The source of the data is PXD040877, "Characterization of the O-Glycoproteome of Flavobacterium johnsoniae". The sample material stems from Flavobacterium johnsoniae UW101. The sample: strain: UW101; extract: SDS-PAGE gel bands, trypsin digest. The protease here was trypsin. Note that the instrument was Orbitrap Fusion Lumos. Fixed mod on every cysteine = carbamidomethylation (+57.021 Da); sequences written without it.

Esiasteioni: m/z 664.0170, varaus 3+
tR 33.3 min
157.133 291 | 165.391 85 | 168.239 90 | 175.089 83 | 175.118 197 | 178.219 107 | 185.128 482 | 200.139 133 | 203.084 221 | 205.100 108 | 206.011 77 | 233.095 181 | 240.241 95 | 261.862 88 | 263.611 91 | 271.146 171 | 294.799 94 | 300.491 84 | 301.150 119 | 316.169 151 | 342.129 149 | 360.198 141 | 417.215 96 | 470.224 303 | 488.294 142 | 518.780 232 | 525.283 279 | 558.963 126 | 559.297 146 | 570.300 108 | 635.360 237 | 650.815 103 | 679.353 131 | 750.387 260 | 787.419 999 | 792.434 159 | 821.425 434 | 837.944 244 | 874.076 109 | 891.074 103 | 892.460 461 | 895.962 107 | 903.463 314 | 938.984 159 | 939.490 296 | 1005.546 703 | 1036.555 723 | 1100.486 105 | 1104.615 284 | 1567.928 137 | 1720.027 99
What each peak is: {"157.133": "a2", "175.089": "int(AM-CO)", "175.118": "y1", "185.128": "b2", "200.139": "int(KA)", "203.084": "int(AM)", "205.100": "int(MT-CO)", "233.095": "int(MT)", "316.169": "b3", "342.129": "int(PED)", "360.198": "y3", "417.215": "b4", "470.224": "int(PEDK)", "488.294": "y4", "558.963": "y15+++", "559.297": "y15+++ M+1", "635.360": "y5", "750.387": "y6", "787.419": "y14++", "821.425": "y7", "837.944": "y15++", "892.460": "y8", "903.463": "y16++", "938.984": "y17++", "939.490": "y17++ M+1", "1005.546": "y9", "1104.615": "y10"}
Match: IAMTPEDKVLAADFKANR
How sure: near certain, 99%
Formula: C87H144N24O27S | Calculated mass: 1989.0353 Da | Explained intensity: 68% | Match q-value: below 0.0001 | Protein: Peptidase subfamily M23B-like protein (Fjoh_1067, A5FL26) | Measured neutral mass: 1989.029 Da